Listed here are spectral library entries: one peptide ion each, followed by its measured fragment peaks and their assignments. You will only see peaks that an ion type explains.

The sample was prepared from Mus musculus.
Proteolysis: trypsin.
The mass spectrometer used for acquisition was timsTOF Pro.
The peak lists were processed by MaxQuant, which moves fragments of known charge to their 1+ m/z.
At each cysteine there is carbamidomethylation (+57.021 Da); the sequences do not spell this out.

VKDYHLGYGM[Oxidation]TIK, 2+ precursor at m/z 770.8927
-----
- 565.293:63 "y5"
- 615.323:57 "a5"
- 632.292:66 "b11-H2O++"
- 643.316:220 "b5"
- 756.399:240 "b6"
- 762.383:142 "precursor-NH3++"
- 785.372:107 "y7"
- 813.429:49 "b7"
- 834.470:90 "y8-CH4SO"
- 1035.512:50 "y9"
- 1181.560:131 "y10-NH3"
- 1198.593:64 "y10"
- 1313.614:203 "y11"
- 1441.719:295 "y12"
- 1540.771:999 "precursor"
-----
Reliability: 99%

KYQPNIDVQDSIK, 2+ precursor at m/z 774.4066
-----
- 274.151:97 "b2-H2O"
- 292.165:49 "b2"
- 402.208:45 "b3-H2O"
- 420.221:280 "b3"
- 430.216:42 "b7++"
- 471.240:30 "b8-NH3++"
- 499.260:59 "b4-H2O"
- 619.823:70 "y11-H2O++"
- 689.375:123 "y6"
- 804.407:85 "y7"
- 842.405:54 "b7-NH3"
- 859.432:45 "b7"
- 917.490:125 "y8"
- 1031.525:30 "y9"
- 1128.583:649 "y10"
- 1547.805:999 "precursor"
-----
Reliability: 99%

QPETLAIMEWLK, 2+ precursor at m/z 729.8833
-----
- 439.182:159 "b4-NH3"
- 447.170:406 "internal-MEW"
- 552.265:426 "b5-NH3"
- 575.319:218 "y4"
- 706.360:610 "y5"
- 735.400:531 "b7-H2O"
- 753.418:136 "b7"
- 819.438:999 "y6"
- 890.478:681 "y7"
- 995.481:133 "b9-H2O"
- 1003.575:173 "y8"
- 1104.602:126 "y9"
- 1181.559:215 "b10-H2O"
- 1330.697:117 "y11"
-----
Reliability: 99%

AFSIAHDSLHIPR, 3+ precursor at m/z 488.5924
-----
- 272.173:71 "y2"
- 288.134:131 "b3-H2O"
- 305.162:84 "b6-H2O++"
- 338.184:55 "internal-SLH"
- 385.255:211 "y3"
- 453.210:206 "internal-HDSL"
- 522.320:186 "y4"
- 635.395:205 "y5"
- 704.410:52 "y6-H2O"
- 722.430:899 "y6"
- 837.456:999 "y7"
- 974.515:586 "y8"
- 1045.550:193 "y9"
- 1245.664:324 "y11"
-----
Reliability: 99%